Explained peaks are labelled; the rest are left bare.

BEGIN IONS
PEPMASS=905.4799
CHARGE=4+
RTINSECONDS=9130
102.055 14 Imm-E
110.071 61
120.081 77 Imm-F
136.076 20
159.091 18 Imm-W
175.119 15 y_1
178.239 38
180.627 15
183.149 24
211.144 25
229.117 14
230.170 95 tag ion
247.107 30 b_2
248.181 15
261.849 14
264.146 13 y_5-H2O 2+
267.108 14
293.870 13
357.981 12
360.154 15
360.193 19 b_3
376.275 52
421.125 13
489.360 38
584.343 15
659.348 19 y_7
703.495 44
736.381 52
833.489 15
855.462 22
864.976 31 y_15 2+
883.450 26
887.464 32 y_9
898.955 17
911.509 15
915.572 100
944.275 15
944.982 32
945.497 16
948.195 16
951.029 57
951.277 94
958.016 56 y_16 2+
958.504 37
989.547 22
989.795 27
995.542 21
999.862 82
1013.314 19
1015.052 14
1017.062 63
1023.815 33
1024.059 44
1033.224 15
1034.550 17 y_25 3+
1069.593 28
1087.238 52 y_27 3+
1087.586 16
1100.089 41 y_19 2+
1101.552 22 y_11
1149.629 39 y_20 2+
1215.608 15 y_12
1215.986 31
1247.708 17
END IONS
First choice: (ac)-GFLSAEEK(tmt)GMVNGLWGK(tmt)VNVDEVGGEALGR - 0.90
PTMs: acetylation on the N-terminus, a TMT 6/10/11-plex tag on K8 and a TMT 6/10/11-plex tag on K17 | Molecular formula: C154[13C]8H258N40[15N]2O49S | Explained intensity: 30% | Protein's organism: Felis catus | Precursor neutral mass: 3617.890 Da | Order taken from the database: G1-F2, S4-A5, E6-M10, N12-L14, G16-V18, V20-D21, E22-V23, G24-G29

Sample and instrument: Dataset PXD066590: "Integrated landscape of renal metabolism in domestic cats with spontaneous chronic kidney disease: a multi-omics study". The sample was sourced from Felis catus. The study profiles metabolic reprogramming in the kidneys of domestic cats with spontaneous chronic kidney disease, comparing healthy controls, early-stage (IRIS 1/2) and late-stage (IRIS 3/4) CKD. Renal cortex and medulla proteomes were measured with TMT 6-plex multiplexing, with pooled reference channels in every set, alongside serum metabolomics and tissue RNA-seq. Sample conditions: material: kidney medulla. Digested with trypsin. Which instrument? Orbitrap Fusion Lumos.